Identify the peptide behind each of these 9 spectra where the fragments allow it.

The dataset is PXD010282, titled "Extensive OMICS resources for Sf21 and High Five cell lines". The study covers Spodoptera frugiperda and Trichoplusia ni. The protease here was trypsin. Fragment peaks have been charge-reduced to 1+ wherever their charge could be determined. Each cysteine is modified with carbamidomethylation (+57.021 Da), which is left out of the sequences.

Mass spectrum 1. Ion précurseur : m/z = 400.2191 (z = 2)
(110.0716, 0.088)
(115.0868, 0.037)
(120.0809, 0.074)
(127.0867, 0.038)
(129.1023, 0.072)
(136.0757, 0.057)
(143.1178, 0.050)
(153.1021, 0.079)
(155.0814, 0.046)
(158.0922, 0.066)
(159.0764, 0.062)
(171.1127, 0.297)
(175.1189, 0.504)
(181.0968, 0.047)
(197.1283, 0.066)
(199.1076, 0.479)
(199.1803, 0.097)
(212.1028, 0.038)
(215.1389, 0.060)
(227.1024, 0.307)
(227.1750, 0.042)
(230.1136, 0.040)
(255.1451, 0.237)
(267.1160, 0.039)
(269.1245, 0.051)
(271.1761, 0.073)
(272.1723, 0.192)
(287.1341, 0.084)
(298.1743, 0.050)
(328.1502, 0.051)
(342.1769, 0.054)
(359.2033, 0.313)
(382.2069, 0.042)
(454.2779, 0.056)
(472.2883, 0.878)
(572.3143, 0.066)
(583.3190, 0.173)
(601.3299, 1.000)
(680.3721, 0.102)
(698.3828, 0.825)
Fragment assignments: y1-NH3 (158.0922) | a2 (171.1127) | y1 (175.1189) | b2-H2O (181.0968) | b2 (199.1076) | int(PE) (227.1024) | y2-NH3 (255.1451) | y2 (272.1723) | int(LSP) (298.1743) | b3 (328.1502) | y3-NH3 (342.1769) | y3 (359.2033) | y4-H2O (454.2779) | y4 (472.2883) | y5-H2O (583.3190) | y5 (601.3299) | y6-H2O (680.3721) | y6 (698.3828)
ID: TPELSPR - 95%
Modified residues: none
Precursor error: +0.1 ppm
Bond coverage: 6 of 6
Stretches of unproven order: none

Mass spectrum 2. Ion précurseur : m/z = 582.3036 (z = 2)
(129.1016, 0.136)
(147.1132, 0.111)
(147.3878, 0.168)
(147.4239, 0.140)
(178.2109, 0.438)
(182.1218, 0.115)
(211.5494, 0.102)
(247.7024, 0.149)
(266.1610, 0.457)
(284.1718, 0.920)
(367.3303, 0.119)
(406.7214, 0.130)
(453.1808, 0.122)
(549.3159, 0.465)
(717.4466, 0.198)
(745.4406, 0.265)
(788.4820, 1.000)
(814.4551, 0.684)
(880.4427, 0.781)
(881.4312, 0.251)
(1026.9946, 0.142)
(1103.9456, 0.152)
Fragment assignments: -
ID: unknown

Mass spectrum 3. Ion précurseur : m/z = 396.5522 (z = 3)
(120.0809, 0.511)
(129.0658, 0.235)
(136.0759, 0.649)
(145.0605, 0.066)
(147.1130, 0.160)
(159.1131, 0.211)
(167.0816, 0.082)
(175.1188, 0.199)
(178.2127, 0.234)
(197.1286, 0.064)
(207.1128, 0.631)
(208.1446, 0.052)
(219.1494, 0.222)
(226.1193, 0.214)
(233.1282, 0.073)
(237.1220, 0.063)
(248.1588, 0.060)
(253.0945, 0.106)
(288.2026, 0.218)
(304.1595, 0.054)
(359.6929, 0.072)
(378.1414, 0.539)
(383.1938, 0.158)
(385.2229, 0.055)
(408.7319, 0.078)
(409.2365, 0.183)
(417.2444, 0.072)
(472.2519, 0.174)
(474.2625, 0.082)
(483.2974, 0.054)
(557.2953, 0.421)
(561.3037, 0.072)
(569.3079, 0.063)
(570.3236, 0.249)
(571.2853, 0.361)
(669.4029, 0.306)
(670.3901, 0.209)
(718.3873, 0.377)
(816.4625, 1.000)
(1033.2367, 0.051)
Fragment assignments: -
ID: no reliable match

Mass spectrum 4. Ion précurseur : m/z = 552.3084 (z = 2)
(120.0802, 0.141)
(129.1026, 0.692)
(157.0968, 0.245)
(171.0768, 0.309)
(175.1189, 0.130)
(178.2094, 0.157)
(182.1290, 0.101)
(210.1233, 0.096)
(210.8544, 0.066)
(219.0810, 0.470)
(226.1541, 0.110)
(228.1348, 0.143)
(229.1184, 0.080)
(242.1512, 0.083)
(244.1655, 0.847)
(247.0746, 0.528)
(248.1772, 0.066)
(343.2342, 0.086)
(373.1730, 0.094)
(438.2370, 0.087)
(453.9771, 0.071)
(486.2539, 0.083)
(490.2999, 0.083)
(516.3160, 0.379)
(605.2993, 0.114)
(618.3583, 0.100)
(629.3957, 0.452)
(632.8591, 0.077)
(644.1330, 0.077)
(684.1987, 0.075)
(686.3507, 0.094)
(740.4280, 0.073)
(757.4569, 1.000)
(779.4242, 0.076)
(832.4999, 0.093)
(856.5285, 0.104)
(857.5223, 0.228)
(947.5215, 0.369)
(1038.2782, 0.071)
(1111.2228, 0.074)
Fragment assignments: -
ID: unassigned

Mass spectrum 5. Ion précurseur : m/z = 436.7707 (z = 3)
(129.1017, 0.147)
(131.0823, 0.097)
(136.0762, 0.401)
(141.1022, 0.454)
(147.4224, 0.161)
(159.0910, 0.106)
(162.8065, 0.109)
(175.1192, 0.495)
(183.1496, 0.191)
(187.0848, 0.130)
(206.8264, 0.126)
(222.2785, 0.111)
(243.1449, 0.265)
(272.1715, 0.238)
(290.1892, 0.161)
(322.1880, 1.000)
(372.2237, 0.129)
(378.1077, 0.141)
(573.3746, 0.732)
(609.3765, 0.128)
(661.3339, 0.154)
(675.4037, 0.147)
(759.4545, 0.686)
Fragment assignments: -
ID: unidentified

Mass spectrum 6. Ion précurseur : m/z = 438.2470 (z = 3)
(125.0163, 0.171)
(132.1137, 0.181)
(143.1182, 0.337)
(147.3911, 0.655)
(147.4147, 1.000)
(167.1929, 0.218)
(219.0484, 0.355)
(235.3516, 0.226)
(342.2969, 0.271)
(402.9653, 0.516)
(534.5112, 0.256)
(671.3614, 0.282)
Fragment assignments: -
ID: not identified

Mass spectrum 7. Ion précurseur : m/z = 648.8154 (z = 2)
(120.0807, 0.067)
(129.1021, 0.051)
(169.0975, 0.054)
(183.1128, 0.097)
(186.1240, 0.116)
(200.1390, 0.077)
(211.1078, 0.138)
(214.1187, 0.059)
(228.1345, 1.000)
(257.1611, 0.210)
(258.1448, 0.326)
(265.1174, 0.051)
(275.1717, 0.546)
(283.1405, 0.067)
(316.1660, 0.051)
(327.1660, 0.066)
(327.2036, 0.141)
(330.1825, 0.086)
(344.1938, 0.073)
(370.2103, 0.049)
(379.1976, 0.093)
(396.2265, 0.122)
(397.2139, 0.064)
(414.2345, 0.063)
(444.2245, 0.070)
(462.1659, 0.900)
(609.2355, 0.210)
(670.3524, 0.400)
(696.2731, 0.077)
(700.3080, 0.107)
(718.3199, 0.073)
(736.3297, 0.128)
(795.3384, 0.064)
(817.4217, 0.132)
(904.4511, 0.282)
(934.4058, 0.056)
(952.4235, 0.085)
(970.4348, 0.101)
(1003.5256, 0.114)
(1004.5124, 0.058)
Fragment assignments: -
ID: none found

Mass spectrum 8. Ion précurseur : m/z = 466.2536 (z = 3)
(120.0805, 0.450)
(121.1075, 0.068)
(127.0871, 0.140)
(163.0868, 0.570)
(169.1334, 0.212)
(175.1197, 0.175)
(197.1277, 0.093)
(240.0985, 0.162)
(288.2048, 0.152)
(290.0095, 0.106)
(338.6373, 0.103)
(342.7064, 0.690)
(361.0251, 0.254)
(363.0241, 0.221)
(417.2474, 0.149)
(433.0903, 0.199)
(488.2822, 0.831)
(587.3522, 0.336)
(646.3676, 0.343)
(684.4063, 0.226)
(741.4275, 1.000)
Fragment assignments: -
ID: no peptide assigned

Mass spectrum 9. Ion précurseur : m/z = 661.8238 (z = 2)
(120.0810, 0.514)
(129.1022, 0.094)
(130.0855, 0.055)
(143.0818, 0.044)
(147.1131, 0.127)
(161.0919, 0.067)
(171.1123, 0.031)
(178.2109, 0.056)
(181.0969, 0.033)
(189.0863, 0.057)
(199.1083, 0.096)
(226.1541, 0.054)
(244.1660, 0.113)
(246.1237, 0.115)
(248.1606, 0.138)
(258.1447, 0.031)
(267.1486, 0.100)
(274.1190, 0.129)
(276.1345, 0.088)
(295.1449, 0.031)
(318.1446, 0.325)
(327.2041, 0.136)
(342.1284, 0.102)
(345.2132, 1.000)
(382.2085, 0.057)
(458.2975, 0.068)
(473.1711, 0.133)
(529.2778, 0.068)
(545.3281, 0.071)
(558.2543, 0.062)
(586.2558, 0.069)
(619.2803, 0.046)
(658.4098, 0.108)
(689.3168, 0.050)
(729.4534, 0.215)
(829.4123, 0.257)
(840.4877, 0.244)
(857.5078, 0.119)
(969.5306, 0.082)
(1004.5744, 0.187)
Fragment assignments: -
ID: none found